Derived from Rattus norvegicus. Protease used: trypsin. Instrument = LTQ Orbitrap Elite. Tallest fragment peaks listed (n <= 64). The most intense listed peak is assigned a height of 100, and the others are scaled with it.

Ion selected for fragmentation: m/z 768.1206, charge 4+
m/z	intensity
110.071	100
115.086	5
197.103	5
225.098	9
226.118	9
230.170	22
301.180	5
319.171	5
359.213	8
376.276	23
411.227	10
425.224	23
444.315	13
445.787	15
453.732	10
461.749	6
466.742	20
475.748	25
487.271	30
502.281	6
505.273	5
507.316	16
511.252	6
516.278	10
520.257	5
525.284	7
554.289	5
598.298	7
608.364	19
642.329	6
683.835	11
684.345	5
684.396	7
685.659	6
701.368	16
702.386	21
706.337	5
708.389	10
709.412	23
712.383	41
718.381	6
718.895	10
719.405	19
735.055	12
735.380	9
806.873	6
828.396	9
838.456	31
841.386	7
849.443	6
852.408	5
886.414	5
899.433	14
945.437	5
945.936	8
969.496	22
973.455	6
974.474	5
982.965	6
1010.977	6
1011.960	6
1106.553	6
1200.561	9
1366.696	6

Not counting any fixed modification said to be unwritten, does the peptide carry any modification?
The answer is yes: a TMT 6/10/11-plex tag on the N-terminus and a TMT 6/10/11-plex tag on K23.

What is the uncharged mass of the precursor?
(m/z − 1.00728) × 4 = 3068.453 Da.

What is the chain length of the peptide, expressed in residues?
It has 23 residues.

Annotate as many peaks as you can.
376.276 y1; 507.316 y2; 608.364 y3; 709.412 y4; 838.456 y5; 969.496 y6; 1106.553 y7; 852.408 y13^2; 945.437 y15^2; 359.213 b1; 487.271 b2; 712.383 b4; 849.443 b5; 425.224 b5^2; 475.748 b6^2; 525.284 b7^2; 683.835 b10^2; 466.742 b6-H2O^2; 516.278 b7-H2O^2; 973.455 b16-H2O^2; 197.103 internal HS-CO; 225.098 internal HS; 226.118 internal QP; 110.071 immonium H; 230.170 tag ion; 945.936 y15^2 isotope

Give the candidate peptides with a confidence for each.
(+229.16)-EQPQHTVMADHSQSASHMETTMK(+229.16)
How sure: 0.99
Runners-up: nothing close

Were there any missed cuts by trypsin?
None were missed.

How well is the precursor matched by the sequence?
Referenced to the computed m/z of 768.1203, the error is +0.4 ppm.

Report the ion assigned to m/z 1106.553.
m/z 1106.553 is y7: the last 7 residues (HMETTMK), charge 1+.